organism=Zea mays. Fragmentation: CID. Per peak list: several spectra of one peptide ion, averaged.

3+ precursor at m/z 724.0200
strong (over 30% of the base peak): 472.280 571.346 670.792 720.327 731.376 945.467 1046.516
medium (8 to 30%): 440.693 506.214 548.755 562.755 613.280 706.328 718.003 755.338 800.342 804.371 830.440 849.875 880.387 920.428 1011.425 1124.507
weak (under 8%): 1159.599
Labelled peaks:
- 440.693: b8++
- 472.280: y4
- 506.214: b9++
- 562.755: b10++
- 571.346: y5
- 613.280: b11++
- 670.792: b12++
- 718.003: parent-H2O+++
- 720.327: b13++
- 731.376: y6
- 800.342: b14++
- 830.440: y7
- 849.875: b15++
- 880.387: b8
- 920.428: y16++
- 945.467: y8
- 1011.425: b9
- 1046.516: y9
- 1124.507: b10
- 1159.599: y10
Shortlist:
* AMKPDHEAMITDVC[Carbamidomethyl]VPLSR - almost certain
Calculated mass: 2169.0381 Da
Cleavages seen: 9 of 18